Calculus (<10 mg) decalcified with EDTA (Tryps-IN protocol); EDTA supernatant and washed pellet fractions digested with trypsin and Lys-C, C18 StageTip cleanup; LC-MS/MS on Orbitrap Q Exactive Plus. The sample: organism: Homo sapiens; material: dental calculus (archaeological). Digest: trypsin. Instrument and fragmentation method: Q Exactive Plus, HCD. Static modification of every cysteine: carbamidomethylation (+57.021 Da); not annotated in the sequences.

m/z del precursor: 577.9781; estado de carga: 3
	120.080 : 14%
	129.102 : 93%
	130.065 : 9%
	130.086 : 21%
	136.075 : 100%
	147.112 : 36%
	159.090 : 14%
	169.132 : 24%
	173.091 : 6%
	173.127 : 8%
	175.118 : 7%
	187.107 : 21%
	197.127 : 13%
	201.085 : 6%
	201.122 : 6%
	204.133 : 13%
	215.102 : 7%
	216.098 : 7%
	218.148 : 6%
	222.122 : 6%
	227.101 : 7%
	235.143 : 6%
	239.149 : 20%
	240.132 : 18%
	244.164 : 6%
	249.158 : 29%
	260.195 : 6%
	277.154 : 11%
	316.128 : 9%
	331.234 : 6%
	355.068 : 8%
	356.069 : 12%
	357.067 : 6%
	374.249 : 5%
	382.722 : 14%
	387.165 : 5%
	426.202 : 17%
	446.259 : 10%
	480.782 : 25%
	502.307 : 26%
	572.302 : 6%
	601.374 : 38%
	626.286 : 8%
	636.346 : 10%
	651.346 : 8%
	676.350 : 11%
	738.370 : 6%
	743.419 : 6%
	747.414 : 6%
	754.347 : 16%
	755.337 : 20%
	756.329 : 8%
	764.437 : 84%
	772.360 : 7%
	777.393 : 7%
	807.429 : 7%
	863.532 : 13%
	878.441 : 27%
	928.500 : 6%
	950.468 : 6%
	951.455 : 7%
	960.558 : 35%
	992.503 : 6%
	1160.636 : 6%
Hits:
1. QKWEAEPVYVQRAK (prob. 0.99)
Molecular formula: C79H122N22O22
Monoisotopic mass: 1730.9104 Da
Precursor mass error: +1.2 ppm
Matched intensity: 72%
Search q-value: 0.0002
Observed mass: 1730.912 Da
Order not fixed by the main ion series: Q1-W3, A5-E6, P7-V8
Fragment ions: 147.112: y1 | 218.148: y2 | 374.249: y3 | 502.307: y4 | 601.374: y5 | 764.437: y6 | 382.722: y6++ | 960.558: y8 | 480.782: y8++ | 1160.636: y10 | 222.122: b3++ | 772.360: b6 | 129.102: y1-H2O | 130.086: y1-NH3 | 201.122: y2-NH3 | 747.414: y6-NH3 | 239.149: b2-H2O | 240.132: b2-NH3 | 120.080: b2-H2O++ | 626.286: b5-NH3 | 754.347: b6-H2O | 755.337: b6-NH3 | 426.202: b7-H2O++ | 950.468: b8-H2O | 951.455: b8-NH3 | 572.302: prec-NH3+++ | 169.132: internal-PV-CO | 173.091: internal-EA-CO | 197.127: internal-PV | 201.085: internal-EA | 227.101: internal-EP | 316.128: internal-WE | 387.165: internal-WEA | 743.419: internal-PVYVQR | 136.075: Y immonium | 159.090: W immonium